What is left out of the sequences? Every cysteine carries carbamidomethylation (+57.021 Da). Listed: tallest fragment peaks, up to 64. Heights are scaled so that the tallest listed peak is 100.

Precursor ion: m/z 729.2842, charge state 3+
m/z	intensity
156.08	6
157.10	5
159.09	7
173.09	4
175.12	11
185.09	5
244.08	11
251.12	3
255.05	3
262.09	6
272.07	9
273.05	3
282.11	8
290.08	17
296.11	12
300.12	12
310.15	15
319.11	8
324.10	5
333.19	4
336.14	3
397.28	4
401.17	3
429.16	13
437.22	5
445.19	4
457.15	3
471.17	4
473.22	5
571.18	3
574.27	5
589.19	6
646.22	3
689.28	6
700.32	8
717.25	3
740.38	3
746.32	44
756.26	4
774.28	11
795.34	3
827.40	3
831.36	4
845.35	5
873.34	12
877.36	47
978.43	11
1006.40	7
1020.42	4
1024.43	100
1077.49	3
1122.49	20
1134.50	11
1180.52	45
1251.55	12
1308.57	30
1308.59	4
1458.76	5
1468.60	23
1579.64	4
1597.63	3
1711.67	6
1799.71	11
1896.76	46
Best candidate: ECPSDECGAGVFMGS(+27.99)HFDR [probable, 90%]
Chemical formula: C89H128N26O33S3; Theoretical neutral mass: 2184.8299 Da; Precursor mass error: +0.4 ppm; Explained intensity: 67%; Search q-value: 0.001; Taxon: Mus musculus; Measured neutral mass: 2184.831 Da; Stretches of unproven order: E1-C2, S4-D5, G10-V11, G14-S15, F17-D18
What each peak is: 1024.43 [y8], 877.36 [y7], 1896.76 [y17], 1180.52 [y10], 746.32 [y6], 1308.57 [y12], 1468.60 [y13], 290.08 [b2], 429.16 [int(PSDE)], 300.12 [int(PSD)], 1251.55 [y11], 175.12 [y1], 1799.71 [y16], 272.07 [b2-H2O], 282.11 [int(PSD-H2O)], 589.19 [b5], 262.09 [a2], 185.09 [int(PS)], 157.10 [int(GV)], 437.22 [y3], 574.27 [y4], 1579.64 [y14-H2O], 336.14 [int(FMG)], 571.18 [b5-H2O], 1597.63 [y14], 646.22 [int(PSDECG)]

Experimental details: Origin (species): Mus musculus. Recorded for this sample: strain: EGFP-SSC cell line; material: spermatogonial stem cell lysate; treatment: H3K9me2 peptide bait; time: 48 h differentiation co-culture; extract: biotin-streptavidin peptide pull-down, on-bead digest. The peptides come from proteins digested with trypsin. Spectrometer: Orbitrap Fusion Lumos. The software merged each recognised isotope cluster into one peak at charge 1.